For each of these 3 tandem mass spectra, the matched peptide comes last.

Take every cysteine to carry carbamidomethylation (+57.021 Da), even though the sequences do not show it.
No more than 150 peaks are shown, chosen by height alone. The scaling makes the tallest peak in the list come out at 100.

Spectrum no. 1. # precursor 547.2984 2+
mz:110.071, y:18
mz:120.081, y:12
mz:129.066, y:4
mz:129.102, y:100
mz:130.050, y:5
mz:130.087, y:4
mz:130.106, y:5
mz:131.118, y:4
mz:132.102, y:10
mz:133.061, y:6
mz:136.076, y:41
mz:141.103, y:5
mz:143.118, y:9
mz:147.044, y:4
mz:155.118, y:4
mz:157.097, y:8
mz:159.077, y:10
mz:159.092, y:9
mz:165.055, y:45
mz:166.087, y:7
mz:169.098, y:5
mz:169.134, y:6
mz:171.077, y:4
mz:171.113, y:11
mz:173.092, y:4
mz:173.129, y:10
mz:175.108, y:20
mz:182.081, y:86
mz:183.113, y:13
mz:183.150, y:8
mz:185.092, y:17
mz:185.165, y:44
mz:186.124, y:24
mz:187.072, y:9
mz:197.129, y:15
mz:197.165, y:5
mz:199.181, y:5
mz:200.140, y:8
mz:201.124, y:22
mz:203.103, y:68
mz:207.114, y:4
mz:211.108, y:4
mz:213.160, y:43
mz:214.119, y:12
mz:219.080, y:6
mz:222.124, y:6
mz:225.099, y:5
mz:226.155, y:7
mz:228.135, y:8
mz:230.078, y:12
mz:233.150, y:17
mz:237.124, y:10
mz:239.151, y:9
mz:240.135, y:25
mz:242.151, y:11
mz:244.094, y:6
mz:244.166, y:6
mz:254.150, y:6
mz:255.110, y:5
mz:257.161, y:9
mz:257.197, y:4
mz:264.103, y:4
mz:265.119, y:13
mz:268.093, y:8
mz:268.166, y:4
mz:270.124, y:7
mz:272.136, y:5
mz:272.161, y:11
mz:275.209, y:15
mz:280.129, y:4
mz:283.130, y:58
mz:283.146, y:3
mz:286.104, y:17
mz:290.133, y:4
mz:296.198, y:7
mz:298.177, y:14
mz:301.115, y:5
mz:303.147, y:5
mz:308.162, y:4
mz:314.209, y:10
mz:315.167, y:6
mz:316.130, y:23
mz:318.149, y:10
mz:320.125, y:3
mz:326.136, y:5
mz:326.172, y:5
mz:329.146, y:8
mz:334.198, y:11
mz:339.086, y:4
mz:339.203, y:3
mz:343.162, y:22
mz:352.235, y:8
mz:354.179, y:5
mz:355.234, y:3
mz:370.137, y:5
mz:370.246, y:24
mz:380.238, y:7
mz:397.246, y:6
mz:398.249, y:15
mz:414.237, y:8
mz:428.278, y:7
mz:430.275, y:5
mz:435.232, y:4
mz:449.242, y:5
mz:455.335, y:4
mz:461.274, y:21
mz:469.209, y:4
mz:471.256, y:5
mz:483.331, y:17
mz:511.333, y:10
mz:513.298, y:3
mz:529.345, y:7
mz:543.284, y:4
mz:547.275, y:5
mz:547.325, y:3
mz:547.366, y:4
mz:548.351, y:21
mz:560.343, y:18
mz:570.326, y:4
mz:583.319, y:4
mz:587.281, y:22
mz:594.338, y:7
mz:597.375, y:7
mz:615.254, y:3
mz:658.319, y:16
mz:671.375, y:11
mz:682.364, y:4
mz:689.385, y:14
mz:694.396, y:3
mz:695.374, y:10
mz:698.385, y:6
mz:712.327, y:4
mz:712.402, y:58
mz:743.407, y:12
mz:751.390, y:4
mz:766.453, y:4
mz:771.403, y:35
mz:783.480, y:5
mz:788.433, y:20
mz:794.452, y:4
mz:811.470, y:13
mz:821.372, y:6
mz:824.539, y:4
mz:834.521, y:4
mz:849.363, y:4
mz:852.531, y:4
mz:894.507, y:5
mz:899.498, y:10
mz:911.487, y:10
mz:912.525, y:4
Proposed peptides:
* KQILNDVTY [0.99]
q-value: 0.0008; Organism: Caenorhabditis elegans; Measured neutral mass: 1092.582 Da
Interpreted peaks: 136.076 is Imm-Y, 182.081 is y1, 239.151 is b2-H2O, 240.135 is b2-NH3, 257.161 is b2, 265.119 is y2-H2O, 283.130 is y2, 329.146 is int(NDV), 343.162 is int(LND), 352.235 is b3-H2O, 355.234 is int(QIL), 370.246 is b3, 455.335 is a4, 483.331 is b4, 597.375 is b5, 694.396 is b6-H2O, 695.374 is b6-NH3, 712.402 is b6, 783.480 is a7, 811.470 is b7, 894.507 is b8-H2O, 912.525 is b8

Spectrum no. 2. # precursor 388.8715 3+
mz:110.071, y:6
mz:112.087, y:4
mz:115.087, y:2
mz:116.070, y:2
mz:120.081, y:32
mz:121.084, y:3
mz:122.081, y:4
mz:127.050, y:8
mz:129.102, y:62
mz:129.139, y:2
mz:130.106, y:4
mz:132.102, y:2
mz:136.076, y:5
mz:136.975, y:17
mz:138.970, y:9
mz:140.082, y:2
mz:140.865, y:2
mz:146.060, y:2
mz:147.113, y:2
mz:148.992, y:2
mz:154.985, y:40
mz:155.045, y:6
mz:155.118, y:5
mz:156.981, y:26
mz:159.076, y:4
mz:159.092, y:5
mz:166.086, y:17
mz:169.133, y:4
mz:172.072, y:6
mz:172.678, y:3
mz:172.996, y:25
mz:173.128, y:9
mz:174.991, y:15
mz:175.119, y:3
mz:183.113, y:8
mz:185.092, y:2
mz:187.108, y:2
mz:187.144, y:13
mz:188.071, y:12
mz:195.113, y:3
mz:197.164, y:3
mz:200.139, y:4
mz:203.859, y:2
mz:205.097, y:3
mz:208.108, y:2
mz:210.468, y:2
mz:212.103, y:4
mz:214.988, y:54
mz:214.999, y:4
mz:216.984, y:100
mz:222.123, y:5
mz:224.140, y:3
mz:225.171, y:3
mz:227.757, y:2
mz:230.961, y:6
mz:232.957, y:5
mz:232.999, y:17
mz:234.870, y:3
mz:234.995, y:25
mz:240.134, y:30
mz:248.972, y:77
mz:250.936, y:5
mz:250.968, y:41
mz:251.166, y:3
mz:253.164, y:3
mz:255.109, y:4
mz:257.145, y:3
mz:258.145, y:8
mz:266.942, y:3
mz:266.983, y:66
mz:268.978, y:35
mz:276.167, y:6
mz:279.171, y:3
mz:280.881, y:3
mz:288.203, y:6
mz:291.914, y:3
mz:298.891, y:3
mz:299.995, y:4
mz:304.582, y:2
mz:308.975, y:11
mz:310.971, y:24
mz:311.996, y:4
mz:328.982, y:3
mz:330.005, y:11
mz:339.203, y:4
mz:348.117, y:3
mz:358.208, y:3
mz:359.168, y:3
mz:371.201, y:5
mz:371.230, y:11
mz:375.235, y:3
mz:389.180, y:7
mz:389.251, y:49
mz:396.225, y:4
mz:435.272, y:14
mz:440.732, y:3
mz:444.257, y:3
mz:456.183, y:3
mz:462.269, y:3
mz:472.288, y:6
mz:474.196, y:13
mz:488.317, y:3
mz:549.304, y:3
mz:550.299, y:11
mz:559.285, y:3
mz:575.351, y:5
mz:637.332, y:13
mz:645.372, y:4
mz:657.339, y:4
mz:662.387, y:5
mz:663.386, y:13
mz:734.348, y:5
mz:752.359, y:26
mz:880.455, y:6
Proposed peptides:
* GNLKDSDRIF [0.90]
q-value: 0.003; Organism: Caenorhabditis elegans; Measured neutral mass: 1163.593 Da
Interpreted peaks: 112.087 is Imm-R-NH3, 120.081 is Imm-F, 121.084 is Imm-F iso1, 155.045 is b2-NH3, 166.086 is y1, 172.072 is b2, 279.171 is y2, 396.225 is b4-NH3, 435.272 is y3, 440.732 is y7++, 550.299 is y4, 637.332 is y5, 734.348 is y6-H2O, 752.359 is y6, 880.455 is y7

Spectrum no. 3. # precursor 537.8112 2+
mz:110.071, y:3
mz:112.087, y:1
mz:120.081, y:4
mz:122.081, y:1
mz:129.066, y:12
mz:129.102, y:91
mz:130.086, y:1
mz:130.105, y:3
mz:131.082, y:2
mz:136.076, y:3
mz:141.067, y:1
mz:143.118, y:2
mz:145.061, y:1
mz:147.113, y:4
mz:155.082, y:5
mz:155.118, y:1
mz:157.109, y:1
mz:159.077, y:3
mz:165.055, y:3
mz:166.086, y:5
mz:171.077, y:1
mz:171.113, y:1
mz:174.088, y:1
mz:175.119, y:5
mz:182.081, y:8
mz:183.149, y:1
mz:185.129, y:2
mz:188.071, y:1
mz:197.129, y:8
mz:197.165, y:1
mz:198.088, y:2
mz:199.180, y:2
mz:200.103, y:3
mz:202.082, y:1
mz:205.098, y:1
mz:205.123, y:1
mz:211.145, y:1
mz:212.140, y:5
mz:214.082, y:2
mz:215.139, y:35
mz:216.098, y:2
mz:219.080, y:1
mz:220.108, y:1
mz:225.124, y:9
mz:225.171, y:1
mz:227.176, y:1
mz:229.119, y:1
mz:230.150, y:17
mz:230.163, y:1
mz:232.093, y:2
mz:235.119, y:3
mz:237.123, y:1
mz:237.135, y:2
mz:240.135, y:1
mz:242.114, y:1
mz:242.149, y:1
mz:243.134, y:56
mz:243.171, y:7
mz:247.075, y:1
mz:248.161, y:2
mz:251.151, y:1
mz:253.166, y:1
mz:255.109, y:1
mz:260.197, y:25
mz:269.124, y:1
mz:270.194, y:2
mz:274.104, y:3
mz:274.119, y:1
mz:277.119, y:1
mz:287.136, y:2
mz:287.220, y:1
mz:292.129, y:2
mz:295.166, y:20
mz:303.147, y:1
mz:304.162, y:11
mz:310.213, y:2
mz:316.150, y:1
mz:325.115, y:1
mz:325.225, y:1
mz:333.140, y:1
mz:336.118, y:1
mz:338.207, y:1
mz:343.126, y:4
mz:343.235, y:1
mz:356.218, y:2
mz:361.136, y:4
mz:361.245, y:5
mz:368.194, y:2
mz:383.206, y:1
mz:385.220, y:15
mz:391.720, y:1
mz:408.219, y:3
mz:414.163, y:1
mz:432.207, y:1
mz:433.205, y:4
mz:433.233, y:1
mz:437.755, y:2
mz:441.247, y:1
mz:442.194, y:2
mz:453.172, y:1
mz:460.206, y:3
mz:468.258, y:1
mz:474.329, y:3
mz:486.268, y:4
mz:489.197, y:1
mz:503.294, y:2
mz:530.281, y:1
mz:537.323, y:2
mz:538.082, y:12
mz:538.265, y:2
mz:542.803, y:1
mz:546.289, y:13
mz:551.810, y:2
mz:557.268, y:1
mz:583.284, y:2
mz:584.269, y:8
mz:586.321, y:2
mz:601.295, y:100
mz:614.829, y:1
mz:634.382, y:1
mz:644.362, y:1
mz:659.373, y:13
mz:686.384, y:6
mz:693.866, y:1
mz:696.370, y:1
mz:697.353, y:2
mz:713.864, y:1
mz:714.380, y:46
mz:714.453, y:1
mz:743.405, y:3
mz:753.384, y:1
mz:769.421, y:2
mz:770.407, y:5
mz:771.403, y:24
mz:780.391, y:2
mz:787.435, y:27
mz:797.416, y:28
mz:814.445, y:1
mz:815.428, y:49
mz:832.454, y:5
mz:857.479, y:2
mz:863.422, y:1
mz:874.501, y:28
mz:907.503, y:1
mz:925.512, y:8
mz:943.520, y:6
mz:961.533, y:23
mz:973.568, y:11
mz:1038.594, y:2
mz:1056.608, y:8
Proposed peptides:
* RLDTDLTKL [0.99]
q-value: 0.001; Organism: Caenorhabditis elegans; Measured neutral mass: 1073.608 Da
Interpreted peaks: 112.087 is Imm-R-NH3, 243.171 is y2-NH3, 253.166 is b2-NH3, 260.197 is y2, 270.194 is b2, 343.235 is y3-H2O, 361.245 is y3, 368.194 is b3-NH3, 385.220 is b3, 408.219 is b7++, 468.258 is b4-H2O, 474.329 is y4, 486.268 is b4, 583.284 is b5-H2O, 584.269 is b5-NH3, 601.295 is b5, 686.384 is a6, 696.370 is b6-H2O, 697.353 is b6-NH3, 714.380 is b6, 787.435 is a7, 797.416 is b7-H2O, 815.428 is b7, 925.512 is b8-H2O, 943.520 is b8

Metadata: Material from Caenorhabditis elegans was analysed. Proteins were proteolysed with chymotrypsin.